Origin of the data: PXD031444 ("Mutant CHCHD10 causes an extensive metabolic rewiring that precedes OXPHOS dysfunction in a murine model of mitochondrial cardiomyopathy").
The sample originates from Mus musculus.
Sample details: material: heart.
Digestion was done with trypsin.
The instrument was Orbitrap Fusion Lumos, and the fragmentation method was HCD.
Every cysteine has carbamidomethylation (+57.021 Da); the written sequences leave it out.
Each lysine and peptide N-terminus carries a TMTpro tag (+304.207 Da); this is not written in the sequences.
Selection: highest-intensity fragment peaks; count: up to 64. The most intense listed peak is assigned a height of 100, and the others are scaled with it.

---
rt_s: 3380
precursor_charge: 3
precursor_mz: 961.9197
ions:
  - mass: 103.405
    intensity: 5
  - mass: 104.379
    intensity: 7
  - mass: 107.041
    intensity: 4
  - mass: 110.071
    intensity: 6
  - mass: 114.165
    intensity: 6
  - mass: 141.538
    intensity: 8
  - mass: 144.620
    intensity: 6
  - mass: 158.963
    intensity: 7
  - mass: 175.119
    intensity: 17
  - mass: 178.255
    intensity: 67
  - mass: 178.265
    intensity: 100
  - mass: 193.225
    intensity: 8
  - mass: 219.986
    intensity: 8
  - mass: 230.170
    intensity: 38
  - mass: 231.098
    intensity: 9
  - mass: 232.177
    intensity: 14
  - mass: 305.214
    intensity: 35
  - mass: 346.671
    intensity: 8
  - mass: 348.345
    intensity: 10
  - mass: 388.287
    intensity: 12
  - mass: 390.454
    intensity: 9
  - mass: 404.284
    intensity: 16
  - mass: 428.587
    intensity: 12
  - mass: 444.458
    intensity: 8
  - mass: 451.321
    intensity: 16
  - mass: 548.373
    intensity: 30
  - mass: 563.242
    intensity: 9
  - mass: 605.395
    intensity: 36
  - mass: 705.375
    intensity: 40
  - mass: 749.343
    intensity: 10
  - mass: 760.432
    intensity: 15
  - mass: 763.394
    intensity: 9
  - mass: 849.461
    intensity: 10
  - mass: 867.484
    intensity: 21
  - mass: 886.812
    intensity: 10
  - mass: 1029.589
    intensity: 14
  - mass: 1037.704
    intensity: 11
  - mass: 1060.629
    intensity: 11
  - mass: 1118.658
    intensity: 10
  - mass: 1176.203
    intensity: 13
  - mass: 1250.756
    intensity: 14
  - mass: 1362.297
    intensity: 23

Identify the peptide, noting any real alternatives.
VEGDLKGPDVDIKGPK
Posterior probability: 0.99

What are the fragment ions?
b4 (705.375), y3 (605.395), tag ion (305.214), y2 (548.373), b11++ (867.484), b1 (404.284), y1 (451.321), b9++ (760.432), b6 (1250.756), y14++ (1176.203), y4 (1037.704)